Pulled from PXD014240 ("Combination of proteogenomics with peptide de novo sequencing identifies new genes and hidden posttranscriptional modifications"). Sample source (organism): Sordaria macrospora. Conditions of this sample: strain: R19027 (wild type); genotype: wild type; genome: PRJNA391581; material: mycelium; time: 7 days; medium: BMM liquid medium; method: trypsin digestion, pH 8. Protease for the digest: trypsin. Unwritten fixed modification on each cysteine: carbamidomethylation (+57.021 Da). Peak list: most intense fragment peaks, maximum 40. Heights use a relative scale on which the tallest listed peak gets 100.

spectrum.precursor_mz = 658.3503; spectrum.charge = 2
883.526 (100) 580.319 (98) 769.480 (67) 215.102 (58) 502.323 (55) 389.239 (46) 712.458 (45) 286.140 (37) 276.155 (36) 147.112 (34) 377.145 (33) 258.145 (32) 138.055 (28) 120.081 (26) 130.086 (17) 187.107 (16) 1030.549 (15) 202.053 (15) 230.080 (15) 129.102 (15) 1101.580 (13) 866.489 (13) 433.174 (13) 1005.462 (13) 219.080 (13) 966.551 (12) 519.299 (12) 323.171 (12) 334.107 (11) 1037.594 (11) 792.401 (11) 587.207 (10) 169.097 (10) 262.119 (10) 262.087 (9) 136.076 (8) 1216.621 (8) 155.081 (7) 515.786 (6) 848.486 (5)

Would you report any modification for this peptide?
Yes. To be listed: oxidation on M4.

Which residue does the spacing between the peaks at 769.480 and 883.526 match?
The residue mass of asparagine (N) is 114.043, which matches the gap of 114.046.

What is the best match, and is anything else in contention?
1. VDAM(+15.99)NGPILLEK (confidence 99%)

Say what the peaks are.
y8 at 883.526 | y7 at 769.480 | b2 at 215.102 | y4 at 502.323 | y3 at 389.239 | y6 at 712.458 | b3 at 286.140 | y2 at 276.155 | y1 at 147.112 | a3 at 258.145 | y1-NH3 at 130.086 | a2 at 187.107 | y9 at 1030.549 | y1-H2O at 129.102 | y8-NH3 at 866.489 | b4 at 433.174 | internal AM(+15.99) at 219.080 | internal DAM(+15.99) at 334.107 | y10-CH4SO at 1037.594 | b6-NH3 at 587.207 | internal M(+15.99)N at 262.087 | y11 at 1216.621 | internal GP at 155.081 | y9++ at 515.786

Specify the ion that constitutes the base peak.
For m/z 883.526, the assignment is y8: the last 8 residues (NGPILLEK), charge 1+.

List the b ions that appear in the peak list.
b2, b3 and b4.

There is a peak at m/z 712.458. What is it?
m/z 712.458 is identified as y6, representing the last 6 residues (PILLEK), charge 1+.

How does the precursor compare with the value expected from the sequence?
With a calculated m/z of 658.3499, the error comes to +0.5 ppm.